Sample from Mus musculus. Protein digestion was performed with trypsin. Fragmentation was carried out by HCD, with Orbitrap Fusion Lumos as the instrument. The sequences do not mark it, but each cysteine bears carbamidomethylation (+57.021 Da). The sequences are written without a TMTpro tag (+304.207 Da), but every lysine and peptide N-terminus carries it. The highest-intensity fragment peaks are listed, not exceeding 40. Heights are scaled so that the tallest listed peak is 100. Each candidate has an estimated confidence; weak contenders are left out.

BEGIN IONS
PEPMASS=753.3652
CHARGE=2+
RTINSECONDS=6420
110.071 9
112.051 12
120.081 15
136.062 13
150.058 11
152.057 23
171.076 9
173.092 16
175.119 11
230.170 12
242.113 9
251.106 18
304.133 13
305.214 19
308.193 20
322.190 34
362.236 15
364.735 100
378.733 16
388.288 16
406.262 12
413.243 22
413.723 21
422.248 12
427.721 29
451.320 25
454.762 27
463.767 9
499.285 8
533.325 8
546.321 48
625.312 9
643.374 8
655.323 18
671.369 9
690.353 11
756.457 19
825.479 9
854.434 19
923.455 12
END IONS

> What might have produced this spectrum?
#1 TAS[+79.9663]PLSTAAATM, probability 99%

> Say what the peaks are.
150.06 (y1), 251.11 (y2), 406.26 (b1), 854.43 (b5), 304.13 (y3-H2O), 546.32 (b3-H3PO4), 643.37 (b4-H3PO4), 756.46 (b5-H3PO4), 923.46 (b6-H2O), 305.21 (cleaved tag)

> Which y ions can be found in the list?
y1 and y2.

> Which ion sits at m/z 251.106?
m/z: 251.106 | Ion: y2 | Description: the last 2 residues (TM), charge 1+

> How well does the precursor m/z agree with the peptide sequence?
The calculated m/z is 753.3657, so the error is -0.7 ppm.